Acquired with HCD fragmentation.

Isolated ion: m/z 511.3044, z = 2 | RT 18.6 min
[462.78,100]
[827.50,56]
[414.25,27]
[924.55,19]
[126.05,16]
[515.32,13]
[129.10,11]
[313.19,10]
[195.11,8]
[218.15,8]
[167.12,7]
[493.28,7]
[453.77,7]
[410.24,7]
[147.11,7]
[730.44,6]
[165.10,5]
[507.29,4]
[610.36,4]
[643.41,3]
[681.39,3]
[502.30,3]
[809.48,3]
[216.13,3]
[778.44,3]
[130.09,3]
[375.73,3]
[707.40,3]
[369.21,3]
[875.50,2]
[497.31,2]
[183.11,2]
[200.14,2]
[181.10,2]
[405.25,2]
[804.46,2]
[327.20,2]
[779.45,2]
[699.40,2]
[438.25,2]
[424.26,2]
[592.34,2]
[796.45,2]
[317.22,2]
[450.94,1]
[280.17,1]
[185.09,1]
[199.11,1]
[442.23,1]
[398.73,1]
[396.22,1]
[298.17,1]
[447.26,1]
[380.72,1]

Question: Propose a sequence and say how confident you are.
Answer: PPPSKPTVAK
Chance of being right: 0.99

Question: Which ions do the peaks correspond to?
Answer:
y1-H2O: 129.10
y1-NH3: 130.09
y1: 147.11
a2: 167.12
internal-PT-H2O: 181.10
internal-PS: 185.09
b2: 195.11
internal-PT: 199.11
y2-H2O: 200.14
internal-SK: 216.13
y2: 218.15
internal-PTV-H2O: 280.17
internal-PTV: 298.17
internal-PSK: 313.19
y3: 317.22
internal-KPT: 327.20
internal-PTVA: 369.21
y8-H2O++: 405.25
internal-PPSK: 410.24
y8++: 414.25
b9++: 438.25
y9-H2O++: 453.77
y9++: 462.78
y5-H2O: 497.31
prec-H2O++: 502.30
b5: 507.29
y5: 515.32
internal-PSKPTV: 610.36
y6: 643.41
y7: 730.44
b8: 804.46
y8-H2O: 809.48
y8: 827.50
b9: 875.50
y9: 924.55

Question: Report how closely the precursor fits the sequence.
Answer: Taking 511.3057 as the calculated m/z, the error equals -2.5 ppm.

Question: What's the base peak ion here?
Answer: The signal at m/z 462.78 corresponds to y9++, namely the last 9 residues (PPSKPTVAK), charge 2+.

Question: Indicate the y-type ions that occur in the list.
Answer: y1, y2, y3, y5, y6, y7, y8 and y9.